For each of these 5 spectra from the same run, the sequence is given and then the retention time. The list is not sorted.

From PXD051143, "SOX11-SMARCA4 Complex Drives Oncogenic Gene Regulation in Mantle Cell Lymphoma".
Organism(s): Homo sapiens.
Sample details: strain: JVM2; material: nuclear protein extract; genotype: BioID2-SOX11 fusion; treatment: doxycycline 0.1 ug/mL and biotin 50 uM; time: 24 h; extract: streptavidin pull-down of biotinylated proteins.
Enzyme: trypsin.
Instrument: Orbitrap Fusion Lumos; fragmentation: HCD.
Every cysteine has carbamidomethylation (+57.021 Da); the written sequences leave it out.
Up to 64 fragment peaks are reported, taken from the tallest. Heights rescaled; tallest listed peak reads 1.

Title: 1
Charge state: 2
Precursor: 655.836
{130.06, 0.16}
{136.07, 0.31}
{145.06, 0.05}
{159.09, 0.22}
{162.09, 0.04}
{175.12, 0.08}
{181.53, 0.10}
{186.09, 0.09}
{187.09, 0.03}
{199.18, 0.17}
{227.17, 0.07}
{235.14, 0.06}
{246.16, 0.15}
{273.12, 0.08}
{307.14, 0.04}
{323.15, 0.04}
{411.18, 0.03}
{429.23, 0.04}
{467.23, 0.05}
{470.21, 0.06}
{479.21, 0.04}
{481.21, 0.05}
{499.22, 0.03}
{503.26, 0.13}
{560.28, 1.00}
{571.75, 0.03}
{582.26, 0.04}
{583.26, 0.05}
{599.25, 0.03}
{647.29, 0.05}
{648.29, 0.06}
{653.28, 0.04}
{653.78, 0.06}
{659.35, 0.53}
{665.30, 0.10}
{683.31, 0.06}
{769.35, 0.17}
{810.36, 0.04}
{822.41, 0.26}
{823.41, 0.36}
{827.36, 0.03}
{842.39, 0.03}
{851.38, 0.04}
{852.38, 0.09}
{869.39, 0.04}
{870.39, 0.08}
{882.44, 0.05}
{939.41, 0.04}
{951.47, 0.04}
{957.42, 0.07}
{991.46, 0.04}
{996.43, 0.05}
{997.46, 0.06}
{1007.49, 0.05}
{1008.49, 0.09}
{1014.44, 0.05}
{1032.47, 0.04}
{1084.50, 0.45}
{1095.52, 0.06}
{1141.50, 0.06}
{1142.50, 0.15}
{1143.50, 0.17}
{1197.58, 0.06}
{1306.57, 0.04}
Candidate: ILSDIGLEYCK - firm
Peak identities: immonium Y = 136.07, a2+ = 199.18, b2+ = 227.17, y2+ = 307.14, b4+ = 429.23, y3+ = 470.21, y4+ = 599.25, y6+ = 769.35, y7+ = 882.44, y8+ = 997.46, y9+ = 1084.50, y10+ = 1197.58
Further peaks fit a co-eluting peptide: NAHSATTWSGQYVGGAEAR (3+, m/z 654.97): y1+ = 175.12, b2+ = 186.09, y2+ = 246.16, b3+ = 323.15, b5+ = 481.21, y5+ = 503.26, y6+ = 560.28, b6+ = 582.26, y7+ = 659.35, b7+ = 683.31, y8+ = 822.41, b8+ = 869.39, y10+ = 1007.49, b11+ = 1141.50
Eluted at 44.9 min

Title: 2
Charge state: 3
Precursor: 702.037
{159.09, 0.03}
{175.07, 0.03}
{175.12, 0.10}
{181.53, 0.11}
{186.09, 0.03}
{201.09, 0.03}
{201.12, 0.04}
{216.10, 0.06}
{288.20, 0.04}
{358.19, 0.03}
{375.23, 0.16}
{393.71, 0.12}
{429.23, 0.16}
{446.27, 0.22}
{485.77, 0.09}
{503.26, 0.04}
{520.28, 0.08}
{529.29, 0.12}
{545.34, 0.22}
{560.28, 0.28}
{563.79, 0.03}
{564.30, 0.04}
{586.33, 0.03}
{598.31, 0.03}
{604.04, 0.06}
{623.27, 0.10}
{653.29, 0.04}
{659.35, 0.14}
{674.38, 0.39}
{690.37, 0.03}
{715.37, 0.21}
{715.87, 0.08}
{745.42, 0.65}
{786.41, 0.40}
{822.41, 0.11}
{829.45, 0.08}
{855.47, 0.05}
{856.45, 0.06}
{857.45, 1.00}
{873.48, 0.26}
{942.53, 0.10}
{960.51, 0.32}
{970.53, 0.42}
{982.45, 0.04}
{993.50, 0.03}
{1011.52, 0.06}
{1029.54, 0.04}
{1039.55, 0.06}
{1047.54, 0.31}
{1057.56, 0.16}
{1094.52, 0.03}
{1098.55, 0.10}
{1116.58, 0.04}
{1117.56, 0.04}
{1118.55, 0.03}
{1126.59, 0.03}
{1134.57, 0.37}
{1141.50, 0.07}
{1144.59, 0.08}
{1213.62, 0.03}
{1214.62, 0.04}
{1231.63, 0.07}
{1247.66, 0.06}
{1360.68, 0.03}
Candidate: RLQTSEAALSSSQAEVASLR - firm
Peak identities: SS internal = 175.07, y1+ = 175.12, EA internal = 201.09, LS internal = 201.12, SQ internal = 216.10, y2+ = 288.20, b6++ = 358.19, y3+ = 375.23, b7++ = 393.71, b8++ = 429.23, y4+ = 446.27, b9++ = 485.77, b10-H2O++ = 520.28, b10++ = 529.29, y5+ = 545.34, b11-H2O++ = 563.79, b11-H2O++ iso1 = 564.30, b5+ = 586.33, y6+ = 674.38, b6+ = 715.37, b14++ = 715.87, y7+ = 745.42, b7+ = 786.41, a8+ = 829.45, y8-H2O+ = 855.47, y8-NH3+ = 856.45, b8+ = 857.45, y8+ = 873.48, a9+ = 942.53, y9+ = 960.51, b9+ = 970.53, b10-H2O+ = 1039.55, y10+ = 1047.54, b10+ = 1057.56, b11-H2O+ = 1126.59, y11+ = 1134.57, b11+ = 1144.59, b12-H2O+ = 1213.62, b12-H2O+ iso1 = 1214.62, b12+ = 1231.63, y12+ = 1247.66
Eluted at 36.7 min

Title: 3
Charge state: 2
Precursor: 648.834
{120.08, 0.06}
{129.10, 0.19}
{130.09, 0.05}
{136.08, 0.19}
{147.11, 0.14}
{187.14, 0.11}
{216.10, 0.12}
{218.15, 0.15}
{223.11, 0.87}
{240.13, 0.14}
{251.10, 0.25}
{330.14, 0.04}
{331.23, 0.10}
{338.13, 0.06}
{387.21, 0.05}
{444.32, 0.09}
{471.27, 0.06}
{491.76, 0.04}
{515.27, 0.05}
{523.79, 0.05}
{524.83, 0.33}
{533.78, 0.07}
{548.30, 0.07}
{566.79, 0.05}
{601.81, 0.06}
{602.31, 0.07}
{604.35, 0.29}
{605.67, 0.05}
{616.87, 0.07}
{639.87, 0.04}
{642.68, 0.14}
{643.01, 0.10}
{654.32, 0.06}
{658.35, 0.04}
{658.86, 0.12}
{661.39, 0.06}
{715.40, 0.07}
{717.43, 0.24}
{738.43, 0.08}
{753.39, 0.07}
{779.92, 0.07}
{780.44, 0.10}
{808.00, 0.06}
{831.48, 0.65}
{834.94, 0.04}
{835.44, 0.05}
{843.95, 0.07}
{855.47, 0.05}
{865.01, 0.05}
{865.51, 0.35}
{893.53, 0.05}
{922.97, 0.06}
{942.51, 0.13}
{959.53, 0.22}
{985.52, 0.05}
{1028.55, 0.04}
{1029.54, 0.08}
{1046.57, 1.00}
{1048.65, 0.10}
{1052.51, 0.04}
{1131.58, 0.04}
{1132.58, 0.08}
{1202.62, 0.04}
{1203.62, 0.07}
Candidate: SYSQNLCLLAK - firm
Peak identities: y1-H2O+ = 129.10, y1-NH3+ = 130.09, immonium Y = 136.08, y1+ = 147.11, SQ internal = 216.10, y2+ = 218.15, a2+ = 223.11, b2+ = 251.10, SQN internal = 330.14, y3+ = 331.23, b3+ = 338.13, LCL internal = 387.21, y4+ = 444.32, y9-NH3++ = 515.27, y9++ = 523.79, y5+ = 604.35, y6+ = 717.43, y7+ = 831.48, y8-NH3+ = 942.51, y8+ = 959.53, y9-H2O+ = 1028.55, y9-NH3+ = 1029.54, y9+ = 1046.57
Further peaks fit a co-eluting peptide: RPLDDGVGNQLGALVHQR (3+, m/z 649.02): b6+ = 654.32, b7+ = 753.39, y7+ = 780.44, y8+ = 893.53, b10+ = 1052.51
Eluted at 41.1 min

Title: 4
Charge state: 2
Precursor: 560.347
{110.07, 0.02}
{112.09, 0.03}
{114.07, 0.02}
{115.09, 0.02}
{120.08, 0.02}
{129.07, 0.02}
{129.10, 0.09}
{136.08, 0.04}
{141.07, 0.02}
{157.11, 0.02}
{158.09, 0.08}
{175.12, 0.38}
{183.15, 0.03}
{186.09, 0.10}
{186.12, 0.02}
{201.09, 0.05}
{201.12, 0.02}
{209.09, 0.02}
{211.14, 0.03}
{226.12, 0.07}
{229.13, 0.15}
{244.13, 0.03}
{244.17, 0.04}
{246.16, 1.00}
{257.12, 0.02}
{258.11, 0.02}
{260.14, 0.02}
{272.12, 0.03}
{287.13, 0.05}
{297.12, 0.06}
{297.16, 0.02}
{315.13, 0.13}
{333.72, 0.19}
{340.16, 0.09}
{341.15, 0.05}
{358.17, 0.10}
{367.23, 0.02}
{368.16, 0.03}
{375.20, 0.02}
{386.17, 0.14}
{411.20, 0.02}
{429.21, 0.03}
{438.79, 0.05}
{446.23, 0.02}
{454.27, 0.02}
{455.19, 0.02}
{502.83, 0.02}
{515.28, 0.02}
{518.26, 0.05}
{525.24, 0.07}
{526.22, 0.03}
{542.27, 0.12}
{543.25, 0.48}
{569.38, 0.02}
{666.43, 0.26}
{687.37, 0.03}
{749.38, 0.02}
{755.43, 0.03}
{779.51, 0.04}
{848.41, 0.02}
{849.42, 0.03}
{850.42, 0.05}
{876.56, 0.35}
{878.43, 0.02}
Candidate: DKPLPPLLAR - firm
Peak identities: immonium R-NH3 = 112.09, y1-H2O+ = 157.11, y1-NH3+ = 158.09, y1+ = 175.12, PL-CO internal = 183.15, PL internal = 211.14, b2-H2O+ = 226.12, y2-NH3+ = 229.13, b2+ = 244.13, y2+ = 246.16, y6++ = 333.72, y8++ = 438.79, b4+ = 454.27, y9++ = 502.83, y5+ = 569.38, y6+ = 666.43, y7+ = 779.51, y8+ = 876.56
Eluted at 34.3 min

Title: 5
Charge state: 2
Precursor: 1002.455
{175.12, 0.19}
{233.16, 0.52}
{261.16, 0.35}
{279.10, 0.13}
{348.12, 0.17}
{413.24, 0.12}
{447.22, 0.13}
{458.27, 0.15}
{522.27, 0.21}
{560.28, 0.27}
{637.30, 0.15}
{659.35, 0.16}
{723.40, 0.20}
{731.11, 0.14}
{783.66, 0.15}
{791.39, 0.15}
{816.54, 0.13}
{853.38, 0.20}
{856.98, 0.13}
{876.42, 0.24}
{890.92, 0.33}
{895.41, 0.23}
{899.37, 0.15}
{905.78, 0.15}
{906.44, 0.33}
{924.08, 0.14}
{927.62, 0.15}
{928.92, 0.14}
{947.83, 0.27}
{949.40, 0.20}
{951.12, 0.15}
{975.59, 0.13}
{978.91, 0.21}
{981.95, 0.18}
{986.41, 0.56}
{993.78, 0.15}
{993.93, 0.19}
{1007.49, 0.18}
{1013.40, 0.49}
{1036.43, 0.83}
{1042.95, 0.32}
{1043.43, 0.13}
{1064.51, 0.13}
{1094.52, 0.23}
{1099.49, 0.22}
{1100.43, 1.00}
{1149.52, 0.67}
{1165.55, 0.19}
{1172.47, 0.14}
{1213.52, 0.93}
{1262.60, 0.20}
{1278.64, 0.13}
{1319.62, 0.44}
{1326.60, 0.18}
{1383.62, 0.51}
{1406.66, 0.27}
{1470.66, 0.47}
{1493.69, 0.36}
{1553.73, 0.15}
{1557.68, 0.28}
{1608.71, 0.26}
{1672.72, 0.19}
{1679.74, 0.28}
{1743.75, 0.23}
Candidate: FLADSSGLLSCSEDM(ox)SIR - firm
Peak identities: y1+ = 175.12, a2+ = 233.16, b2+ = 261.16, b4+ = 447.22, y4+ = 522.27, y5+ = 637.30, b8+ = 791.39, y7+ = 853.38, y17++ = 928.92, y8-CH4SO+ = 949.40, prec-NH3++ = 993.93, y8+ = 1013.40, y9-CH4SO+ = 1036.43, y9+ = 1100.43, y10-CH4SO+ = 1149.52, y10+ = 1213.52, y11-CH4SO+ = 1262.60, y12-CH4SO+ = 1319.62, y11+ = 1326.60, y12+ = 1383.62, y13-CH4SO+ = 1406.66, y13+ = 1470.66, y14-CH4SO+ = 1493.69, y14+ = 1557.68, y15-CH4SO+ = 1608.71, y15+ = 1672.72, y16-CH4SO+ = 1679.74, y16+ = 1743.75
Eluted at 51.0 min